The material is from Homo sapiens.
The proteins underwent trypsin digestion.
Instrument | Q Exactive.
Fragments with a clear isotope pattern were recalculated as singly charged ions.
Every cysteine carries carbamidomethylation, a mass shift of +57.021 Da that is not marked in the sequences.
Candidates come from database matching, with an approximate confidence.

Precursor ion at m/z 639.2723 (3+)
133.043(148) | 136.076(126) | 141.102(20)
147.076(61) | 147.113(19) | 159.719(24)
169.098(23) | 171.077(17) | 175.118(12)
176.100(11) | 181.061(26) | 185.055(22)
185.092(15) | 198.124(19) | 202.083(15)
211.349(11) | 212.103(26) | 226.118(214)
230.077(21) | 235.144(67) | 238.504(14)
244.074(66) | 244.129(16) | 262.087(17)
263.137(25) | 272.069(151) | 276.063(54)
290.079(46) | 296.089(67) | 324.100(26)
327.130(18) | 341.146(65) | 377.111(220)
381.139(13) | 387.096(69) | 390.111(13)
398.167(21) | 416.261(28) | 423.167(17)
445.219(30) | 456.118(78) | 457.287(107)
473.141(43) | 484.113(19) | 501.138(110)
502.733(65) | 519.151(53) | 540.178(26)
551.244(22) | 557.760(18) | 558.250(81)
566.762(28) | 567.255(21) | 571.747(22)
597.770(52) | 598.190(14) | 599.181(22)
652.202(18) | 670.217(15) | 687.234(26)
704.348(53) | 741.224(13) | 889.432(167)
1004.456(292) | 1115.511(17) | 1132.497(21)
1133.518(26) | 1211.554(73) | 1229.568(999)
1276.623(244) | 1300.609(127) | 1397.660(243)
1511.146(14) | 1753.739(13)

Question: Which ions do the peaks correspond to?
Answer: 133.04 -> imm C(cam), 141.10 -> PA-CO internal, 147.11 -> y1, 169.10 -> PA internal, 198.12 -> PQ-CO internal, 202.08 -> DN-CO internal, 212.10 -> NP internal, 226.12 -> PQ internal, 230.08 -> DN internal, 262.09 -> a2, 272.07 -> b2-H2O, 276.06 -> CD internal, 290.08 -> b2, 327.13 -> DNP internal, 341.15 -> PQN[Deamidated] internal, 377.11 -> a3, 387.10 -> b3-H2O, 390.11 -> CDN internal, 398.17 -> DNPA internal, 445.22 -> y9++, 457.29 -> y4, 501.14 -> b4-H2O, 502.73 -> y10++, 519.15 -> b4, 557.76 -> y11-H2O++, 558.25 -> y11-NH3++, 566.76 -> y11++, 598.19 -> b5-H2O, 599.18 -> b5-NH3, 670.22 -> b6-NH3, 687.23 -> b6, 704.35 -> y6, 889.43 -> y9, 1004.46 -> y10, 1211.55 -> y12-H2O, 1229.57 -> y12, 1300.61 -> y13, 1397.66 -> y14

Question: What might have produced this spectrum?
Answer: ECDNPAPQN[Deamidated]GGASCPGRK - 99%

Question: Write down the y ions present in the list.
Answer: y1, y4, y6, y9, y10, y11, y12, y13 and y14.

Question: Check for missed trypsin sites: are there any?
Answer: 1 in total, after R17.